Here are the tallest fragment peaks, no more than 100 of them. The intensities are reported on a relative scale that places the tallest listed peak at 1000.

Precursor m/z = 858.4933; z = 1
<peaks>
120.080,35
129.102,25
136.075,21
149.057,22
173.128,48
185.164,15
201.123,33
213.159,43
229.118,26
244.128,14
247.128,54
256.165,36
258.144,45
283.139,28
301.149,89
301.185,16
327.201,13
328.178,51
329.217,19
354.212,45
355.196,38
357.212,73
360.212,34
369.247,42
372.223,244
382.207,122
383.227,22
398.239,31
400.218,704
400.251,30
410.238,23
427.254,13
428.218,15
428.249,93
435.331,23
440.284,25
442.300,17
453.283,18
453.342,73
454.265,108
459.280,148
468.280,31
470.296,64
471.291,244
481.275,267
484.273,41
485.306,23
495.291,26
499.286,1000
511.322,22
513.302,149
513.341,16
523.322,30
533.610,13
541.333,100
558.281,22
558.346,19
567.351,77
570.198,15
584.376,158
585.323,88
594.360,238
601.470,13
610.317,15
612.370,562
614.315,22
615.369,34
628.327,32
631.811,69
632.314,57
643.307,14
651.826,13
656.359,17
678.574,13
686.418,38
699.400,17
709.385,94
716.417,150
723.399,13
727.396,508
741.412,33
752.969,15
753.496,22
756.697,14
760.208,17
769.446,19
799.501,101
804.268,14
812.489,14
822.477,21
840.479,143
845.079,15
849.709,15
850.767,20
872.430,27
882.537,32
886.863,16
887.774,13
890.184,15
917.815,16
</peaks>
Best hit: AATGVVLDL - 0.99
PTMs: none
Formula: C38H67N9O13
Precursor mass error: +0.2 ppm
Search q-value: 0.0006
Protein match: Ribosome biogenesis protein BMS1 homolog (BMS1, Q14692)
Protein positions: 1009-1017
Neutral mass: 857.486 Da
Ions assigned:
- 247.128: y2
- 360.212: y3
- 459.280: y4
- 558.346: y5
- 615.369: y6
- 716.417: y7
- 244.128: b3
- 301.149: b4
- 400.218: b5
- 499.286: b6
- 612.370: b7
- 727.396: b8
- 229.118: y2-H2O
- 769.446: y8-H2O
- 283.139: b4-H2O
- 382.207: b5-H2O
- 481.275: b6-H2O
- 594.360: b7-H2O
- 709.385: b8-H2O
- 372.223: a5
- 471.291: a6
- 584.376: a7
- 699.400: a8
- 840.479: precursor-H2O
- 185.164: int VL-CO
- 213.159: int VL
- 256.165: int GVV
- 258.144: int TGV
- 357.212: int TGVV
- 369.247: int GVVL
- 427.254: int VVLD

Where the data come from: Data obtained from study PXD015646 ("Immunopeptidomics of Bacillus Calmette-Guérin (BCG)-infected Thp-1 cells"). The sample: organism: Homo sapiens infected with Mycobacterium bovis BCG; strain: THP-1; material: macrophage-like cells (PMA-differentiated); treatment: infection with BCG-GFP; extract: HLA class I-bound peptides (W6/32 immunoprecipitation); fraction: pooled even HPLC fractions. No protease was added before measurement. Run on Orbitrap Fusion Lumos.